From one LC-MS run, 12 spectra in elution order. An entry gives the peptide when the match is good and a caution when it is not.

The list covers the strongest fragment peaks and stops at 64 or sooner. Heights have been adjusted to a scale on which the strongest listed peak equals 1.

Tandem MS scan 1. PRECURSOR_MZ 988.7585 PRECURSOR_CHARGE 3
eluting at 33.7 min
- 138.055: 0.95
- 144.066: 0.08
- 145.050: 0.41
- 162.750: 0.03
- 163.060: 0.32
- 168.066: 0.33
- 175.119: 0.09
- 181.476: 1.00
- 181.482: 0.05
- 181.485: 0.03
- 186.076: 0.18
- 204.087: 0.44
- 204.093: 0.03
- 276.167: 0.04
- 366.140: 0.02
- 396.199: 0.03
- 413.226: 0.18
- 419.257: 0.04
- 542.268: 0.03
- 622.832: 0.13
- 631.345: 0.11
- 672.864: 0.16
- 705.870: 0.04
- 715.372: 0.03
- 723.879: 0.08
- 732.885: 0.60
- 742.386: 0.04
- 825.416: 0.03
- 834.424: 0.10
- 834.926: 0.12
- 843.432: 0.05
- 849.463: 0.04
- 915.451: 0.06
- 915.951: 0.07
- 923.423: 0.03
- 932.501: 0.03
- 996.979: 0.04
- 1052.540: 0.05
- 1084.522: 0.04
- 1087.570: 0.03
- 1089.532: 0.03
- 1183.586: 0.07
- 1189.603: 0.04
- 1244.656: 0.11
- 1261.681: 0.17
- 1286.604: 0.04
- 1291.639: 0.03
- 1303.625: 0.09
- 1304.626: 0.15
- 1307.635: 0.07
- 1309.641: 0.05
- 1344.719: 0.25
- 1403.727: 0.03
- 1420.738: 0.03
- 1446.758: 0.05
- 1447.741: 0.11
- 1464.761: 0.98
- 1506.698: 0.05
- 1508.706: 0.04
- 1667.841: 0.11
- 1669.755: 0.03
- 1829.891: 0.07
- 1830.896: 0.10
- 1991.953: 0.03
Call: [TMTpro]-N[Glycan:HexNAc2Hex8]TSLEHTR
Reliability: 0.90
Lower-ranked matches: nothing close
Calculated monoisotopic mass: 2963.2560 Da
Measured neutral mass: 2963.254 Da
Peak annotations: 138.055 (ox HexNAc fragment), 144.066 (ox HexNAc fragment), 168.066 (ox HexNAc-2H2O), 175.119 (y1), 186.076 (ox HexNAc-H2O), 204.087 (ox HexNAc), 276.167 (y2), 366.140 (ox HexHexNAc), 396.199 (y3-NH3), 413.226 (y3), 419.257 (b1), 542.268 (y4), 631.345 (Y0^2+), 732.885 (Y1^2+), 742.386 (y6), 825.416 (y7-H2O), 834.424 (Y2^2+), 834.926 (Y2^2+ iso1), 843.432 (y7), 849.463 (b5), 915.451 (Y3^2+), 915.951 (Y3^2+ iso1), 1087.570 (b7), 1261.681 (Y0), 1464.761 (Y1), 1667.841 (Y2), 1829.891 (Y3), 1830.896 (Y3 iso1), 1991.953 (Y4)

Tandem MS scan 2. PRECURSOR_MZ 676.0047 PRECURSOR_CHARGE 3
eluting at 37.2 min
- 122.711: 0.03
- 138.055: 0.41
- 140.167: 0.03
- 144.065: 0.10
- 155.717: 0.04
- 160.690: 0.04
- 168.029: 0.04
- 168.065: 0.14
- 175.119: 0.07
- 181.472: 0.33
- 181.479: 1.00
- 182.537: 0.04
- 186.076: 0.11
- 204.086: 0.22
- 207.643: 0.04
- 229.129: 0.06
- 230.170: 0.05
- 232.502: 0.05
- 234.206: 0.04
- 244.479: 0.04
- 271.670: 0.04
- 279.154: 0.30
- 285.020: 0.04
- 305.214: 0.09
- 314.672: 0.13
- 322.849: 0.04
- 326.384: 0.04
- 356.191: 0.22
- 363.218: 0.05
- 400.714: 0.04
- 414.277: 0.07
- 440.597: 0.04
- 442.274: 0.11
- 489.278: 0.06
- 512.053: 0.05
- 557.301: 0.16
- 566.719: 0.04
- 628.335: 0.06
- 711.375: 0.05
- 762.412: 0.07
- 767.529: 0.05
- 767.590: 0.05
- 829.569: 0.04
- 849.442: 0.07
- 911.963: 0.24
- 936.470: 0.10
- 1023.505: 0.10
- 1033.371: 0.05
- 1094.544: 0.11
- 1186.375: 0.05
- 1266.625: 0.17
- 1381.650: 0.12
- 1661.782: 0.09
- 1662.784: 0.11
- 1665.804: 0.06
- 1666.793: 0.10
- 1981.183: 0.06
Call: [TMTpro]-HDATASSSTTAAATAR plus O-linked sugar of composition HexNAc1 (+203.079 Da), site not determined
Reliability: 0.90
Lower-ranked matches: nothing close
Measured neutral mass: 2024.992 Da
Peak annotations: 138.055 (ox HexNAc fragment), 144.065 (ox HexNAc fragment), 168.065 (ox HexNAc-2H2O), 175.119 (y1), 186.076 (ox HexNAc-H2O), 204.086 (ox HexNAc), 229.129 (y2-NH3), 279.154 (b2^2+), 305.214 (whole tag), 314.672 (b3^2+), 356.191 (b4-H2O^2+), 400.714 (b5^2+), 414.277 (a1), 442.274 (b1), 489.278 (y5), 557.301 (b2), 628.335 (b3), 711.375 (b4-H2O), 762.412 (y8), 849.442 (y9), 911.963 (Y0^2+), 936.470 (y10), 1023.505 (y11), 1094.544 (y12), 1266.625 (y14), 1381.650 (y15)

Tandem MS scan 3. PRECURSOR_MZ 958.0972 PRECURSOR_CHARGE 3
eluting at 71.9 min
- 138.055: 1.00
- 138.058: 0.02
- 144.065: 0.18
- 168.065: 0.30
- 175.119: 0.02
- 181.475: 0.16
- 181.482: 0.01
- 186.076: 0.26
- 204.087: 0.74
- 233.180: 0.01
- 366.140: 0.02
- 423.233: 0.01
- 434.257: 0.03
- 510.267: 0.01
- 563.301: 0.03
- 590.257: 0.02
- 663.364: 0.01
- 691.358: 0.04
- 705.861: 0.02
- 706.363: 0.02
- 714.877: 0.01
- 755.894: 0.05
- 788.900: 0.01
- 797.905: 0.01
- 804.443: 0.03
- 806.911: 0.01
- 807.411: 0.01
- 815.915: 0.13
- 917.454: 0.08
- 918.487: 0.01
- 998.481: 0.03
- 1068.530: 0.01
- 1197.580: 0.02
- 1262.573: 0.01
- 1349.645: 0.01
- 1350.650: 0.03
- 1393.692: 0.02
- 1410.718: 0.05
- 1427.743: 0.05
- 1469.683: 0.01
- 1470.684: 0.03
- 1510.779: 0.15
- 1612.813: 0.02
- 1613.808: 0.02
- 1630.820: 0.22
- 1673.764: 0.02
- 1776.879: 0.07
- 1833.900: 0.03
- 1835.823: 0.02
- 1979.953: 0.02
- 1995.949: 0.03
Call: [TMTpro]-EEQIN[Glycan:HexNAc4Hex3Fuc1]STFR
Reliability: 0.90
Lower-ranked matches: nothing close
Calculated monoisotopic mass: 2871.2716 Da
Measured neutral mass: 2871.270 Da
Peak annotations: 138.055 (ox HexNAc fragment), 144.065 (ox HexNAc fragment), 168.065 (ox HexNAc-2H2O), 175.119 (y1), 186.076 (ox HexNAc-H2O), 204.087 (ox HexNAc), 366.140 (ox HexHexNAc), 423.233 (y3), 434.257 (b1), 510.267 (y4), 563.301 (b2), 663.364 (a3), 691.358 (b3), 804.443 (b4), 815.915 (Y1^2+), 917.454 (Y2^2+), 918.487 (b5), 998.481 (Y3^2+), 1427.743 (Y0), 1630.820 (Y1), 1776.879 (Y1+Fuc), 1833.900 (Y2), 1979.953 (Y2+Fuc), 1995.949 (Y3)

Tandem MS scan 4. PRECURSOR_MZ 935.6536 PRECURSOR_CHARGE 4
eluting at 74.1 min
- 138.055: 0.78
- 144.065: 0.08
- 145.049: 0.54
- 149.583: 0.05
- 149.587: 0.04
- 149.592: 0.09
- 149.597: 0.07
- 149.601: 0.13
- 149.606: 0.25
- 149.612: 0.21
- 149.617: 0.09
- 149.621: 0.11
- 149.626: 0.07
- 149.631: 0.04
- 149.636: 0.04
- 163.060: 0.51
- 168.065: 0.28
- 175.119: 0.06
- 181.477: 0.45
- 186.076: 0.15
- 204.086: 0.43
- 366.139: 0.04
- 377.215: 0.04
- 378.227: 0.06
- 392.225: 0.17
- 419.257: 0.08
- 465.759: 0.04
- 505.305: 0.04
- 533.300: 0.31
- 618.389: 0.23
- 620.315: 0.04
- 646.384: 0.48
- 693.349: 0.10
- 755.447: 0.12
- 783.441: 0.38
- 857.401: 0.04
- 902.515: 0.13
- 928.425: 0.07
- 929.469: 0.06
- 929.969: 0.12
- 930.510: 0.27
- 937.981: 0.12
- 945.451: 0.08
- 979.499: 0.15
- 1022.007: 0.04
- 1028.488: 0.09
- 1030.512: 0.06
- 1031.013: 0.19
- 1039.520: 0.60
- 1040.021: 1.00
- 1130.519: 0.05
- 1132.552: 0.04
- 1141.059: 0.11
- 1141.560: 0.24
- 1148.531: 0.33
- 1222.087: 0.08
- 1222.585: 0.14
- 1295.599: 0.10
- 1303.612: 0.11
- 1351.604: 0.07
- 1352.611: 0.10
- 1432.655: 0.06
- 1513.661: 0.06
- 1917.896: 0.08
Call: [TMTpro]-NNIHFPGHN[Glycan:HexNAc2Hex9]YTTR
Reliability: 0.90
Lower-ranked matches: nothing close
Calculated monoisotopic mass: 3738.5850 Da
Measured neutral mass: 3738.585 Da
Peak annotations: 138.055 (ox HexNAc fragment), 144.065 (ox HexNAc fragment), 168.065 (ox HexNAc-2H2O), 175.119 (y1), 186.076 (ox HexNAc-H2O), 204.086 (ox HexNAc), 366.139 (ox HexHexNAc), 377.215 (y3), 392.225 (b4^2+), 419.257 (b1), 465.759 (b5^2+), 505.305 (a2), 533.300 (b2), 618.389 (a3), 646.384 (b3), 693.349 (Y1^3+), 755.447 (a4), 783.441 (b4), 902.515 (a5), 928.425 (y8-NH3), 930.510 (b5), 937.981 (Y0^2+), 945.451 (y8), 1039.520 (Y1^2+), 1040.021 (Y1^2+ iso1), 1141.059 (Y2^2+), 1141.560 (Y2^2+ iso1), 1222.087 (Y3^2+), 1222.585 (Y3^2+ iso1)

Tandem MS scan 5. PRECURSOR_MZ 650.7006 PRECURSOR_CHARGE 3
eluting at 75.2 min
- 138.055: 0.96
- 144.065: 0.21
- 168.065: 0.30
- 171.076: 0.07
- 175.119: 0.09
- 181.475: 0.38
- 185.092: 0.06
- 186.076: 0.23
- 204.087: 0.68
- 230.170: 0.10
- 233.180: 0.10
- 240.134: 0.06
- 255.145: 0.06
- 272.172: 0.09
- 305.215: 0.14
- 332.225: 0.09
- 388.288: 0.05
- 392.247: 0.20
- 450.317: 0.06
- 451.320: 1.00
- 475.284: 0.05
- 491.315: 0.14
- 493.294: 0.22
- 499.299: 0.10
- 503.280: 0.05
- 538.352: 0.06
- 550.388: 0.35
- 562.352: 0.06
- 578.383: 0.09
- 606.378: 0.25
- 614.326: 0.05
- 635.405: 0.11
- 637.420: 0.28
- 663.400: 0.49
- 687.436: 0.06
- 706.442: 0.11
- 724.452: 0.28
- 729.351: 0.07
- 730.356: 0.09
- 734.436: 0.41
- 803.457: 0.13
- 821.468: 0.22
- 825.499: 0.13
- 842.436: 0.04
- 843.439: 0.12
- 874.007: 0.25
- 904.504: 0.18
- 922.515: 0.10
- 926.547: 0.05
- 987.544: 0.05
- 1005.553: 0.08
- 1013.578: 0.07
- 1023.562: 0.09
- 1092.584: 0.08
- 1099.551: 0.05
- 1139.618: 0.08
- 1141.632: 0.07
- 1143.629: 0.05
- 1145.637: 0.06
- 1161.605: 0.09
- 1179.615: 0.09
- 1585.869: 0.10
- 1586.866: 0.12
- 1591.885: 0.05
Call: [TMTpro]-STLGASTTSSVK[TMTpro] with O-linked sugar of composition HexNAc1 (+203.079 Da) (unlocalised)
Reliability: 0.90
Lower-ranked matches: nothing close
Measured neutral mass: 1949.080 Da
Peak annotations: 138.055 (ox HexNAc fragment), 144.065 (ox HexNAc fragment), 168.065 (ox HexNAc-2H2O), 186.076 (ox HexNAc-H2O), 204.087 (ox HexNAc), 305.215 (whole tag), 392.247 (b1), 451.320 (y1), 475.284 (b2-H2O), 493.294 (b2), 550.388 (y2), 578.383 (a3), 606.378 (b3), 635.405 (a4), 637.420 (y3), 663.400 (b4), 706.442 (y4-H2O), 724.452 (y4), 734.436 (b5), 803.457 (b6-H2O), 821.468 (b6), 825.499 (y5), 874.007 (Y0^2+), 904.504 (b7-H2O), 922.515 (b7), 926.547 (y6), 1005.553 (b8-H2O), 1013.578 (y7), 1023.562 (b8), 1092.584 (b9-H2O), 1141.632 (y9), 1179.615 (b10-H2O)

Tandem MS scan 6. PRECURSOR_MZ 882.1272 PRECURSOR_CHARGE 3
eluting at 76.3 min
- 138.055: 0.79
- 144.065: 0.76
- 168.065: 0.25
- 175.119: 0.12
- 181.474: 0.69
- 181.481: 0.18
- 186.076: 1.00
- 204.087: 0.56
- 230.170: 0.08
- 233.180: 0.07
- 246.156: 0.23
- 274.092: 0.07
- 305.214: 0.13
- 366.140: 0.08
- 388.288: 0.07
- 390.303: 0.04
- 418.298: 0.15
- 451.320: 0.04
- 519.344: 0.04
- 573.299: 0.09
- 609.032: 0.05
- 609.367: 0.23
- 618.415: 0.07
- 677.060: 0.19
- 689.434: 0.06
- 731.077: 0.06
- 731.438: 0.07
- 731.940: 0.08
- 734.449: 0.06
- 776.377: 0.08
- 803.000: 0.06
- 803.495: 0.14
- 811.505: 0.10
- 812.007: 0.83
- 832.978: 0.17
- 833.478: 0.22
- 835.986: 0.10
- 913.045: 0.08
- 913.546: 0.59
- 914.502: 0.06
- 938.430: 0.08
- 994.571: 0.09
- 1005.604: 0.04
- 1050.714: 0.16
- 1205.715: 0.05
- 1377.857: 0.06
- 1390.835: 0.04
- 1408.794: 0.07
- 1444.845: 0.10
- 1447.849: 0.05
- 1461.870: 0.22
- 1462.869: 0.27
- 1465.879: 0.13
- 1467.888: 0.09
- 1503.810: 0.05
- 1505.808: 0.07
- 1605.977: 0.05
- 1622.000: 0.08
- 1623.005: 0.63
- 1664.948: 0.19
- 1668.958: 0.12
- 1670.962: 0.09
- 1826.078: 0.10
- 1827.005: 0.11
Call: [TMTpro]-LTVK[TMTpro]PTEAR + O-linked sugar of composition HexNAc2Hex2NeuAc1 (+1021.360 Da) (site open)
Reliability: 0.90
Lower-ranked matches: nothing close
Measured neutral mass: 2643.360 Da
Peak annotations: 138.055 (ox HexNAc fragment), 144.065 (ox HexNAc fragment), 168.065 (ox HexNAc-2H2O), 175.119 (y1), 186.076 (ox HexNAc-H2O), 204.087 (ox HexNAc), 246.156 (y2), 274.092 (ox NeuAc-H2O), 305.214 (whole tag), 366.140 (ox HexHexNAc), 390.303 (a1), 418.298 (b1), 519.344 (b2), 573.299 (y5), 609.367 (Y1^3+), 618.415 (b3), 689.434 (b7^2+), 812.007 (Y0^2+), 913.546 (Y1^2+), 1005.604 (y6), 1050.714 (b4), 1205.715 (y8), 1377.857 (b7), 1623.005 (Y0), 1826.078 (Y1)

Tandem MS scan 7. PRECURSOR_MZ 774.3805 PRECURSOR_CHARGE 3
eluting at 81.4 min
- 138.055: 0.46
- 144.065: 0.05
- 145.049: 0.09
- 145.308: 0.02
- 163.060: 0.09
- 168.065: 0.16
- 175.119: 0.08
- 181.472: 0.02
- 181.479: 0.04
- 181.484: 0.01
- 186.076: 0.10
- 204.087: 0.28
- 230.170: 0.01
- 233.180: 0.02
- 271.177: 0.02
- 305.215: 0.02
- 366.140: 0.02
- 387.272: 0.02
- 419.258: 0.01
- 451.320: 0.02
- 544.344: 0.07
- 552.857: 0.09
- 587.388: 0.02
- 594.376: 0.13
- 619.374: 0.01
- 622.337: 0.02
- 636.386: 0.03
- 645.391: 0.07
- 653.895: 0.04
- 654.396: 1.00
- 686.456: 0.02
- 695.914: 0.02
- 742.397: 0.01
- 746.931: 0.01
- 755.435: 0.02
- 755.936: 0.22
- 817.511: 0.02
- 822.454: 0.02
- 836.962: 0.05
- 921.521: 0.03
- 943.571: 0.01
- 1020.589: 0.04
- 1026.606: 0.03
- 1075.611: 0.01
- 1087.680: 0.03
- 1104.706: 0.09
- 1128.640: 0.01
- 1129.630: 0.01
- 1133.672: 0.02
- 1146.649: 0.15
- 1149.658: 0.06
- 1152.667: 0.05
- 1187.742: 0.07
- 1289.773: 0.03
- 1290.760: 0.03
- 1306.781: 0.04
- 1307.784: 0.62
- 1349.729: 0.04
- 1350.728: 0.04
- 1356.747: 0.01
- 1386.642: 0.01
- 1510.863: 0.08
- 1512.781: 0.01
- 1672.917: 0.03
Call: [TMTpro]-N[Glycan:HexNAc2Hex5]VTVVLR
Reliability: 0.90
Lower-ranked matches: nothing close
Calculated monoisotopic mass: 2320.1216 Da
Measured neutral mass: 2320.120 Da
Peak annotations: 138.055 (ox HexNAc fragment), 144.065 (ox HexNAc fragment), 168.065 (ox HexNAc-2H2O), 175.119 (y1), 186.076 (ox HexNAc-H2O), 204.087 (ox HexNAc), 271.177 (y2-NH3), 305.215 (whole tag), 366.140 (ox HexHexNAc), 387.272 (y3), 419.258 (b1), 552.857 (Y0^2+), 587.388 (y5), 619.374 (b3), 654.396 (Y1^2+), 686.456 (y6), 755.936 (Y2^2+), 817.511 (b5), 836.962 (Y3^2+), 1104.706 (Y0), 1307.784 (Y1), 1510.863 (Y2), 1672.917 (Y3)

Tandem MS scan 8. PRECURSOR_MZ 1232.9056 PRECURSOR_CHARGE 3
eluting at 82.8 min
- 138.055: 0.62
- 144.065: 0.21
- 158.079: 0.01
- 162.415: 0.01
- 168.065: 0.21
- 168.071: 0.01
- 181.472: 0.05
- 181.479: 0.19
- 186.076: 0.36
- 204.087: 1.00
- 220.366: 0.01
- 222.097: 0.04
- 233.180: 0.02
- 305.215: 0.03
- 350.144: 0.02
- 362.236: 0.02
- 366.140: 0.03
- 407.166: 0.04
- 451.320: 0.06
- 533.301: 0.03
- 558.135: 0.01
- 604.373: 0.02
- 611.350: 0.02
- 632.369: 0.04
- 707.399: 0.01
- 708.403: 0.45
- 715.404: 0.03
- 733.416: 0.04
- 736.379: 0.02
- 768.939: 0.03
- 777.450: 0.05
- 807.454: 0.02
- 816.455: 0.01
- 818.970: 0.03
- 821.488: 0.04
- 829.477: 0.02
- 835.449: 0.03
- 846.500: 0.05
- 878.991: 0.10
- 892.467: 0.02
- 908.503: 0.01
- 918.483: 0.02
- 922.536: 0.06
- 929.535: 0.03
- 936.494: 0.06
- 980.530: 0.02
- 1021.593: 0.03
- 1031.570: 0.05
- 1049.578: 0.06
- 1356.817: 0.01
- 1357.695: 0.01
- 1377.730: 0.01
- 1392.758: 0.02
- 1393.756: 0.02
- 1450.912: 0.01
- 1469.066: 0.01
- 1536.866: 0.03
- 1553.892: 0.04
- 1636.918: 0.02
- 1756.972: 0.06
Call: [TMTpro]-GGNVTLPC[Carbamidomethyl]K[TMTpro] with an N-glycan of about 2143 Da, composition not settled
Reliability: 0.90
Lower-ranked matches: nothing close
Measured neutral mass: 3695.695 Da
Peak annotations: 138.055 (ox HexNAc fragment), 144.065 (ox HexNAc fragment), 168.065 (ox HexNAc-2H2O), 186.076 (ox HexNAc-H2O), 204.087 (ox HexNAc), 305.215 (whole tag), 362.236 (b1), 366.140 (ox HexHexNAc), 451.320 (y1), 533.301 (b3), 604.373 (a4), 611.350 (y2), 632.369 (b4), 708.403 (y3), 715.404 (b5-H2O), 733.416 (b5), 777.450 (Y0^2+), 821.488 (y4), 829.477 (b6-NH3), 846.500 (b6), 878.991 (Y1^2+), 922.536 (y5), 980.530 (Y2^2+), 1553.892 (Y0), 1756.972 (Y1)

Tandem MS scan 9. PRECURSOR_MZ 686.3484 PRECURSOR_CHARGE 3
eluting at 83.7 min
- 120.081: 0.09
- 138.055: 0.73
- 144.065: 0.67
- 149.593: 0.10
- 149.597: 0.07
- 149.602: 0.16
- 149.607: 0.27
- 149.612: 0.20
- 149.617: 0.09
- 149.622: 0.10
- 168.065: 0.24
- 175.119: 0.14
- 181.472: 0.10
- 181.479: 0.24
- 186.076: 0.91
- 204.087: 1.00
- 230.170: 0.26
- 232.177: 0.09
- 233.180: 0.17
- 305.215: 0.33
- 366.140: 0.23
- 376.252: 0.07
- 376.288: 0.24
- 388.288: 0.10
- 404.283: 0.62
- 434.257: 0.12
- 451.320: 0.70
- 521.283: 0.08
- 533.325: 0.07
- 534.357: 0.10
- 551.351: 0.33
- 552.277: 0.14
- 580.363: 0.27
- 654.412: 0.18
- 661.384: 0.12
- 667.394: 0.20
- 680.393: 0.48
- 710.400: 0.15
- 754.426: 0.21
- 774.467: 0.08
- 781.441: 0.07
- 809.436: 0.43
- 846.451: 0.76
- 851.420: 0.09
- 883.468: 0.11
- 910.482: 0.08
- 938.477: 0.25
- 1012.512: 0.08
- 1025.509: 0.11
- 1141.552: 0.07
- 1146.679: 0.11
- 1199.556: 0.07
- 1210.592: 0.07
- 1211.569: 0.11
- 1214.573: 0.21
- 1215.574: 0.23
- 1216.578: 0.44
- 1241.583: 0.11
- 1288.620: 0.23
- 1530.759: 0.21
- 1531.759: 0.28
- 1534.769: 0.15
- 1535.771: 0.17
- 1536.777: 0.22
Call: [TMTpro]-VFEEESSEK[TMTpro] with O-linked sugar of composition HexNAc1Hex1 (+365.132 Da) (unlocalised)
Reliability: 0.90
Lower-ranked matches: nothing close
Measured neutral mass: 2056.023 Da
Peak annotations: 120.081 (immonium F), 138.055 (ox HexNAc fragment), 144.065 (ox HexNAc fragment), 168.065 (ox HexNAc-2H2O), 186.076 (ox HexNAc-H2O), 204.087 (ox HexNAc), 305.215 (whole tag), 366.140 (ox HexHexNAc), 376.288 (a1), 404.283 (b1), 451.320 (y1), 551.351 (b2), 580.363 (y2), 667.394 (y3), 680.393 (b3), 754.426 (y4), 781.441 (a4), 809.436 (b4), 846.451 (Y0^2+), 883.468 (y5), 910.482 (a5), 938.477 (b5), 1012.512 (y6), 1025.509 (b6), 1141.552 (y7), 1241.583 (b8), 1288.620 (y8)

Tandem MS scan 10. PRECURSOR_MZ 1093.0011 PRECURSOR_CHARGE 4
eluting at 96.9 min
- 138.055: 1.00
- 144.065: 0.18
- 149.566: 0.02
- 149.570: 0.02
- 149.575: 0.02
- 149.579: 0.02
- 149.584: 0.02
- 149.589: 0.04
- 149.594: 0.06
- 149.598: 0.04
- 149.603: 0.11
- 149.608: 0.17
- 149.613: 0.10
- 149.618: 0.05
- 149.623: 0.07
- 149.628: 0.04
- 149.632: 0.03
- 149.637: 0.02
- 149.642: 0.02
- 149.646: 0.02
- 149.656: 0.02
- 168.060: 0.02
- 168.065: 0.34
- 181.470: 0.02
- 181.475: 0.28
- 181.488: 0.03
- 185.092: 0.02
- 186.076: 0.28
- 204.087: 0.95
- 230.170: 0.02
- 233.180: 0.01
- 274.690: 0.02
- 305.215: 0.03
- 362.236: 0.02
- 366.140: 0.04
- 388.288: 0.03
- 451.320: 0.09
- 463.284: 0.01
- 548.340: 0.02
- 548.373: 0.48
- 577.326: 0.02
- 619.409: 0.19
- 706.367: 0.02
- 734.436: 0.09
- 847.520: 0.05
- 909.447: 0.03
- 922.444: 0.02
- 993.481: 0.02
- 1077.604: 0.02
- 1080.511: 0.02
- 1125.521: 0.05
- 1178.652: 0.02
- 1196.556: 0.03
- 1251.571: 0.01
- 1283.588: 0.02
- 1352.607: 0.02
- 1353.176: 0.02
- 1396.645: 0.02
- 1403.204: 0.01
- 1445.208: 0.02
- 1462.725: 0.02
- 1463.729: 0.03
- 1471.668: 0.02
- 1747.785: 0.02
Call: none found
Measured neutral mass: 4367.975 Da

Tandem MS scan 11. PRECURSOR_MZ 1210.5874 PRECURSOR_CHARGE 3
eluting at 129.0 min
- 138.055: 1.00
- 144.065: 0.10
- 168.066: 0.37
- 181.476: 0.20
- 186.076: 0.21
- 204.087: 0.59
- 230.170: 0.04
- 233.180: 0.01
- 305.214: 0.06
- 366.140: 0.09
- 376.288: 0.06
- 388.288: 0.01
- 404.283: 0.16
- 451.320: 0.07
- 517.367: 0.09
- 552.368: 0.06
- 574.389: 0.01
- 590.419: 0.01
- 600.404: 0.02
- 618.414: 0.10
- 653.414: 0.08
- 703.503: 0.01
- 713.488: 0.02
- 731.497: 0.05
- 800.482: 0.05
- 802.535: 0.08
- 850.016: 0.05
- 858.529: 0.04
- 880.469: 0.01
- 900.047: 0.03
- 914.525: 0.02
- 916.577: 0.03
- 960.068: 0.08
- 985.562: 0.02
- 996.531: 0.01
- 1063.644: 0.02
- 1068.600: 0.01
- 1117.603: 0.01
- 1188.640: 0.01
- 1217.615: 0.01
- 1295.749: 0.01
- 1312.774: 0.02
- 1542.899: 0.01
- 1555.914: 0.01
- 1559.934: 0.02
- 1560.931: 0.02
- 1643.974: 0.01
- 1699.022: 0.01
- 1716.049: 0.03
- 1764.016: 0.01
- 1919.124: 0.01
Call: [TMTpro]-VLTLANFTTK[TMTpro] carrying about 1914 Da of N-glycan of unsettled composition
Reliability: 0.90
Lower-ranked matches: nothing close
Measured neutral mass: 3628.740 Da
Peak annotations: 138.055 (ox HexNAc fragment), 144.065 (ox HexNAc fragment), 168.066 (ox HexNAc-2H2O), 186.076 (ox HexNAc-H2O), 204.087 (ox HexNAc), 305.214 (whole tag), 366.140 (ox HexHexNAc), 376.288 (a1), 404.283 (b1), 451.320 (y1), 517.367 (b2), 552.368 (y2), 590.419 (a3), 600.404 (b3-H2O), 618.414 (b3), 653.414 (y3), 703.503 (a4), 713.488 (b4-H2O), 731.497 (b4), 800.482 (y4), 802.535 (b5), 858.529 (Y0^2+), 914.525 (y5), 916.577 (b6), 960.068 (Y1^2+), 985.562 (y6), 1063.644 (b7), 1295.749 (y9-NH3), 1312.774 (y9), 1716.049 (Y0), 1919.124 (Y1)

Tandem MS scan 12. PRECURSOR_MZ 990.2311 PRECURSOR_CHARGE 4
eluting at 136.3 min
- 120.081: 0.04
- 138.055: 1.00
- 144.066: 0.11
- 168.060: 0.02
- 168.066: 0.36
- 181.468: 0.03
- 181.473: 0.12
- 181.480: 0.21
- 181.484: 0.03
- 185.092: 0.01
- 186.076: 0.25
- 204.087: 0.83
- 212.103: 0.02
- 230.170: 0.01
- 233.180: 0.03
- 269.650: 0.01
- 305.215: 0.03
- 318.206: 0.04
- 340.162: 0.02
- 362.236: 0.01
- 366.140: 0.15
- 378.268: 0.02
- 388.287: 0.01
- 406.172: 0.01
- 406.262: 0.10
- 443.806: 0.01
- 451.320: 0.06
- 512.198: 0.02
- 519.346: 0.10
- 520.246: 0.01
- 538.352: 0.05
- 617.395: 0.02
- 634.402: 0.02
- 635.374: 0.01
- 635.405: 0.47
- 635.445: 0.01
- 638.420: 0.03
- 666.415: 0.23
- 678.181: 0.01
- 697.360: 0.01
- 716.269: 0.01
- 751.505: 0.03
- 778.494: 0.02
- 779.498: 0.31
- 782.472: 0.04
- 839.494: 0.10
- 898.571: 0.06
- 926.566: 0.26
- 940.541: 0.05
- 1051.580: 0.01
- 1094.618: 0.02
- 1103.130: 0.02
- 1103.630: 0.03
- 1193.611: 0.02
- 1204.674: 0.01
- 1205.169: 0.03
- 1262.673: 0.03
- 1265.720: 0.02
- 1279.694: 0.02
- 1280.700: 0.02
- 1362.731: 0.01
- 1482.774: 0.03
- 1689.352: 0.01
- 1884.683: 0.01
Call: [TMTpro]-TLFLFPNQTGFPSK[TMTpro] with an N-glycan of about 1753 Da, composition not settled
Reliability: 0.90
Lower-ranked matches: nothing close
Measured neutral mass: 3956.895 Da
Peak annotations: 120.081 (immonium F), 138.055 (ox HexNAc fragment), 144.066 (ox HexNAc fragment), 168.066 (ox HexNAc-2H2O), 185.092 (PS internal), 186.076 (ox HexNAc-H2O), 204.087 (ox HexNAc), 212.103 (PN internal), 305.215 (whole tag), 318.206 (y3^2+), 340.162 (PNQ internal), 366.140 (ox HexHexNAc), 378.268 (a1), 406.262 (b1), 451.320 (y1), 512.198 (ox HexHexNAcFuc), 519.346 (b2), 538.352 (y2), 617.395 (y3-H2O), 635.405 (y3), 638.420 (a3), 666.415 (b3), 751.505 (a4), 779.498 (b4), 782.472 (y4), 839.494 (y5), 898.571 (a5), 926.566 (b5), 940.541 (y6), 1051.580 (y7-NH3), 1103.130 (Y0^2+), 1103.630 (Y0^2+ iso1), 1204.674 (Y1^2+), 1205.169 (Y1^2+ iso1), 1262.673 (y9-NH3), 1265.720 (b8), 1279.694 (y9), 1280.700 (y9 iso1)

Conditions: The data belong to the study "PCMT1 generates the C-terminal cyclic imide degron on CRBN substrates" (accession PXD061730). Organisms in this study: Homo sapiens and Mus musculus. Recorded for this sample: run type: fraction series; material: hippocampus; tmt channels: wild type and Crbn knockout mice (4 each); fraction: 10. Peptides were generated by digestion with trypsin. Fragment spectra were generated by HCD and measured on Orbitrap Eclipse.